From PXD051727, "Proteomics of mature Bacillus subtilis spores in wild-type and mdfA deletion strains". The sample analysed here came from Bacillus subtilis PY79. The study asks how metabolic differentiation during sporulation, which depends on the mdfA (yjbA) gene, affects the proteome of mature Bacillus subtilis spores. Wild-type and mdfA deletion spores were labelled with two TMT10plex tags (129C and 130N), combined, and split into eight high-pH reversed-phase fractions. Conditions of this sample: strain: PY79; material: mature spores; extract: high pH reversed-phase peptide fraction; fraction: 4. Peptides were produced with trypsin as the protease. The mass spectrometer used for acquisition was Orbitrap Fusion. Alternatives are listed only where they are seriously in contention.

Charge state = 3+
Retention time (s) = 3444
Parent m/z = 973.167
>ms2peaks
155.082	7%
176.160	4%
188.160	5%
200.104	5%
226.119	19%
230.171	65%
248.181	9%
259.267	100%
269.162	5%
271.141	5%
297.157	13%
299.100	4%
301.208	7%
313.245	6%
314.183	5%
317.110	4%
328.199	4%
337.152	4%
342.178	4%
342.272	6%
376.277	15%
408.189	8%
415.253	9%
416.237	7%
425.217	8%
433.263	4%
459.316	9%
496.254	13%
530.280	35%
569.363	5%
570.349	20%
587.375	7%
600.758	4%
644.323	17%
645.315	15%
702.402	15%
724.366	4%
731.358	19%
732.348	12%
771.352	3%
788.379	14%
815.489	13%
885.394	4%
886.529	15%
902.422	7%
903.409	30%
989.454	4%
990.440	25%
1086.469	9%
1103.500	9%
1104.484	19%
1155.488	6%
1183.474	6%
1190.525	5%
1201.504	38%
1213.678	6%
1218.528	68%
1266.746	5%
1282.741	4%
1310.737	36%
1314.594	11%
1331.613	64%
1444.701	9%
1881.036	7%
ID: [TMT6plex]-ANN[Deamidated]NSGN[Deamidated]SNNLLVPGAAQAIDQM[Oxidation]K[TMT6plex] (0.40); [TMT6plex]-AN[Deamidated]NNSGN[Deamidated]SNNLLVPGAAQAIDQM[Oxidation]K[TMT6plex] (0.40); [TMT6plex]-ANN[Deamidated]NSGNSN[Deamidated]NLLVPGAAQAIDQM[Oxidation]K[TMT6plex] (0.05); [TMT6plex]-AN[Deamidated]NNSGNSN[Deamidated]NLLVPGAAQAIDQM[Oxidation]K[TMT6plex] (0.05)
The fragments leave the site open.
From protein: Small, acid-soluble spore protein A (sspA, P04831)
Location: 2-25
Measured neutral mass: 2916.479 Da
Assignments, taking the likeliest candidate: int. PG = 155.08, int. AQ = 200.10, int. PGA = 226.12, cleaved tag = 230.17, int. AAQ = 271.14, int. PGAA = 297.16, int. N[Deamidated]NS-18 = 299.10, b1 = 301.21, int. N[Deamidated]NS = 317.11, int. NNL = 342.18, y1 = 376.28, b2 = 415.25, int. PGAAQ = 425.22, y2-64 = 459.32, int. PGAAQA = 496.25, b3 = 530.28, y3-64 = 587.38, b4 = 644.32, y4-64 = 702.40, b5 = 731.36, b6-17 = 771.35, b6 = 788.38, y5-64 = 815.49, b7-18 = 885.39, y6-64 = 886.53, b7 = 903.41, b8 = 990.44, b9-18 = 1086.47, b9 = 1104.48, a10 = 1190.53, b10-17 = 1201.50, y10-64 = 1213.68, b10 = 1218.53, y11-64 = 1310.74, b11-17 = 1314.59, b11 = 1331.61, b12 = 1444.70